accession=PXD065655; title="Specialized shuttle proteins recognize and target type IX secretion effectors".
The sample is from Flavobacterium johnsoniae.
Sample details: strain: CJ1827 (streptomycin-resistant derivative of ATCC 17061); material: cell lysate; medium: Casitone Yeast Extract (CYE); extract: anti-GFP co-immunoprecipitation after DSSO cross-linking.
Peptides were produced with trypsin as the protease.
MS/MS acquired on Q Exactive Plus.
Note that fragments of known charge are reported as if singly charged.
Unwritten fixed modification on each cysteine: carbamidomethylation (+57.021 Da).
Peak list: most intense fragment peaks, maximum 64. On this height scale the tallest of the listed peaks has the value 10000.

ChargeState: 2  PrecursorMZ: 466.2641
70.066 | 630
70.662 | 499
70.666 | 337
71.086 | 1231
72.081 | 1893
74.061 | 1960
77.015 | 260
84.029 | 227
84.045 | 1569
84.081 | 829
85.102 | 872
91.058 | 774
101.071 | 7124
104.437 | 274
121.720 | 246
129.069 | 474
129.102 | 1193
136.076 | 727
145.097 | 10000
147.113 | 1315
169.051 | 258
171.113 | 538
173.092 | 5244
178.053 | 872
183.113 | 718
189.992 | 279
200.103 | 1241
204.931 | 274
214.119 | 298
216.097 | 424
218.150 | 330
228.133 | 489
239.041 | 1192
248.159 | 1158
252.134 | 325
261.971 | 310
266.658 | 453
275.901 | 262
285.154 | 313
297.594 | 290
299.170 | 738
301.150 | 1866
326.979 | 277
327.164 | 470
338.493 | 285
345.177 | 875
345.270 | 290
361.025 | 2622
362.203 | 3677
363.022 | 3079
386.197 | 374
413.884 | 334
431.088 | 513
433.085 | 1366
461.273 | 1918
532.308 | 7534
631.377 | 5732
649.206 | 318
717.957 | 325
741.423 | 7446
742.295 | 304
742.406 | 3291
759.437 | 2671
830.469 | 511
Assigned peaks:
  147.113 y1
  248.159 y2
  362.203 y3
  461.273 y4
  532.308 y5
  266.658 y5 2+
  631.377 y6
  759.437 y7
  830.469 y8
  173.092 b2
  301.150 b3
  129.102 y1-H2O
  345.177 y3-NH3
  741.423 y7-H2O
  742.406 y7-NH3
  74.061 a1
  145.097 a2
  171.113 internal VA
  200.103 internal AQ
  214.119 internal VN
  216.097 internal NT
  228.133 internal QV
  285.154 internal AVN
  299.170 internal AQV
  72.081 imm. V
  84.045 imm. Q-NH3
  84.081 imm. K-NH3
  101.071 imm. Q
Proposed sequence: TAQVAVNTK
Certainty: 0.99
Modified residues: none
Chemical formula: C39H70N12O14
Intensity explained: 76%
Backbone bonds with an ion: 8 of 8
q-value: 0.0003
Protein: Peptidase M1 membrane alanine aminopeptidase domain-containing protein (SAMN05444388_102437, A0A1M5J9L9)
Location: 589-597
Taxon: Flavobacterium johnsoniae
Measured neutral mass: 930.514 Da